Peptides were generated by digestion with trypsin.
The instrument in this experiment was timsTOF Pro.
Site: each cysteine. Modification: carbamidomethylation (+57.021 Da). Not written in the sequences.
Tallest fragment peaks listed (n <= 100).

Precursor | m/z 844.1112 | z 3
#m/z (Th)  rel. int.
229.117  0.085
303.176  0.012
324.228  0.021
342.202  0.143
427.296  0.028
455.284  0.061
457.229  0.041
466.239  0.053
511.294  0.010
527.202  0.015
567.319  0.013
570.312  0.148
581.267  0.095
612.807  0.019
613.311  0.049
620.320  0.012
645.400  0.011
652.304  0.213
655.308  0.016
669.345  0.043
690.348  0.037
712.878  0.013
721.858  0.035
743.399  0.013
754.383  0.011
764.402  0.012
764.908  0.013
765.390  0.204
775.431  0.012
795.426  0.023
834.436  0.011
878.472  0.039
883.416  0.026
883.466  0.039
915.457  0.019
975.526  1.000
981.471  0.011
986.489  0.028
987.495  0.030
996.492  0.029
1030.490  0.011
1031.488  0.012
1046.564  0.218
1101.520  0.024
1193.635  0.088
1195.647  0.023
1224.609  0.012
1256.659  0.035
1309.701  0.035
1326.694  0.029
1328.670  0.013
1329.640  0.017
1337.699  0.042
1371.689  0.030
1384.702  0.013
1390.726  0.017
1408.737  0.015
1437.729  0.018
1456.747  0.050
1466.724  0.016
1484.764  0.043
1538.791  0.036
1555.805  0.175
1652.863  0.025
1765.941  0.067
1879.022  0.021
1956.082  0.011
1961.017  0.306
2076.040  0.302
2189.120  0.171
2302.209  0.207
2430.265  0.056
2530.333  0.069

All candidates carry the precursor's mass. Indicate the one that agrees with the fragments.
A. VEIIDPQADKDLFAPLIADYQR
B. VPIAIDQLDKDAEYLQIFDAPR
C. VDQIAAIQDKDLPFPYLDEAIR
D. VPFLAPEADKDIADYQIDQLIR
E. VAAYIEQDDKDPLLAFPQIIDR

VEIIDPQADKDLFAPLIADYQR, listed as A.

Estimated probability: 0.99
What each peak is: {"303.18": "y2 +QR", "466.24": "y3 +Y", "581.27": "y4 +D", "652.30": "y5 +A", "765.39": "y6 +I", "878.47": "y7 +L", "975.53": "y8 +P", "1046.56": "y9 +A", "1193.64": "y10 +F", "775.43": "y13(2+) +KDL", "1961.02": "y17", "2076.04": "y18 +D", "2189.12": "y19 +I", "2302.21": "y20 +I", "229.12": "b2 +VE", "342.20": "b3 +I", "455.28": "b4 +I", "570.31": "b5 +D", "795.43": "b7 +PQ", "1224.61": "b11", "612.81": "b11(2+)", "1337.70": "b12 +L", "669.35": "b12(2+)", "1484.76": "b13 +F", "1555.81": "b14 +A", "1652.86": "b15 +P", "1765.94": "b16 +L", "883.47": "b16(2+)", "1879.02": "b17 +I", "1538.79": "b14-17", "1309.70": "a12", "2530.33": "parent", "324.23": "int PLI", "655.31": "int PQADKD"}